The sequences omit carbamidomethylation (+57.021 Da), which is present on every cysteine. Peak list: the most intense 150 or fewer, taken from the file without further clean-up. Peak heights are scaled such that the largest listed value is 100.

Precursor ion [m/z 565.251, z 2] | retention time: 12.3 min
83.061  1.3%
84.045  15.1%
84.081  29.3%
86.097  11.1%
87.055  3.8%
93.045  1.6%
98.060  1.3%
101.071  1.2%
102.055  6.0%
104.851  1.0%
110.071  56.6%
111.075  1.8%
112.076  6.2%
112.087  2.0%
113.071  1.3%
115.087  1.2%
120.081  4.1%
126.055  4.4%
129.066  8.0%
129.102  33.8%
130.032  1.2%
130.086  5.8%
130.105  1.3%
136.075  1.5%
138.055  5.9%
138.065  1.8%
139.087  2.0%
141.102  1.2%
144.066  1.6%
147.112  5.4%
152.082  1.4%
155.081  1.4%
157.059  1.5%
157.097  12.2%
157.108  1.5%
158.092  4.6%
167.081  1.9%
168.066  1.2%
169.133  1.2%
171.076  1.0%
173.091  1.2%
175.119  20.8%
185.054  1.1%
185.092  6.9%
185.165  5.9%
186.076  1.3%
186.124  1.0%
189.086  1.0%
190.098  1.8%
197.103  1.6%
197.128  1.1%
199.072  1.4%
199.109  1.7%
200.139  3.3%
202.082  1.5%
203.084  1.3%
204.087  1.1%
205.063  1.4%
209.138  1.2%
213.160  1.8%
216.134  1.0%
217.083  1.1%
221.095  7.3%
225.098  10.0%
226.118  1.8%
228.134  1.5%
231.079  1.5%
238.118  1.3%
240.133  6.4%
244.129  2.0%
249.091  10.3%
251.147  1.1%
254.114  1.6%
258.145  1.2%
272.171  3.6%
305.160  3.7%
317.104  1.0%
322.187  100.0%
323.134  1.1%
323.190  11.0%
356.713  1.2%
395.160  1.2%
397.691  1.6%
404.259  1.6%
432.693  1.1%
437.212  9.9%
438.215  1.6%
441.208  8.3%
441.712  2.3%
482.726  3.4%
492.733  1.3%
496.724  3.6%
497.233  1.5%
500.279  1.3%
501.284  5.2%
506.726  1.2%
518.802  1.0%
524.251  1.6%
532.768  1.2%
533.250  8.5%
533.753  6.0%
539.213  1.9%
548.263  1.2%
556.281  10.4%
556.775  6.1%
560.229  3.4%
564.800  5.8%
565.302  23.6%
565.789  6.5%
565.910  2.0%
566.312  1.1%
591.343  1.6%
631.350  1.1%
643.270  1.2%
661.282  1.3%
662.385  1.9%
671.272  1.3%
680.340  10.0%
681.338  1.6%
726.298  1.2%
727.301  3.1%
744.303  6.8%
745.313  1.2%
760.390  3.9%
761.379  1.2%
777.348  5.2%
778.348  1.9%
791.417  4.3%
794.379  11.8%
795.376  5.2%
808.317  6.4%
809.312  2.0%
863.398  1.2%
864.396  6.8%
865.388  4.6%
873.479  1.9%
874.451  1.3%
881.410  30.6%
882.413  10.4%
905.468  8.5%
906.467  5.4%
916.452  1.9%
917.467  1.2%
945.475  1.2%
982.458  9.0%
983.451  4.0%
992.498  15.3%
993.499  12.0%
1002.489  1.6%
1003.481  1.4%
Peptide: M[+15.9949]TSNDKDFR
P(correct): 99%
Elemental formula: C45H72N14O18S
Calculated monoisotopic mass: 1128.4870 Da
Matched intensity: 43%
Backbone bonds with an ion: 7 of 8
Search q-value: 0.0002
Source protein: CAND1 (MEDL_44298, A0A8S3TDR3)
Residues: 15-23
Species: Mytilus edulis
Measured neutral mass: 1128.487 Da
Peak identities:
84.081 immonium K-NH3
87.055 immonium N
112.087 immonium R-NH3
120.081 immonium F
157.108 y1-H2O
158.092 y1-NH3
175.119 y1
185.092 b2-CH4SO
221.095 a2
231.079 b2-H2O
249.091 b2
305.160 y2-NH3
322.187 y2
323.190 y2 M+1
397.691 y6^2
432.693 y7-NH3^2
437.212 y3
438.215 y3 M+1
441.208 y7^2
441.712 y7^2 M+1
482.726 y8-H2O^2
533.250 parent-CH4SO^2
533.753 parent-CH4SO^2 M+1
680.340 y5
681.338 y5 M+1
777.348 y6-NH3
778.348 y6-NH3 M+1
794.379 y6
795.376 y6 M+1
808.317 b7
863.398 y7-H2O
881.410 y7
882.413 y7 M+1
982.458 y8

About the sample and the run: The material is from Mytilus edulis. Enzymatic digestion was performed using trypsin. Mass spectrometer: Q Exactive.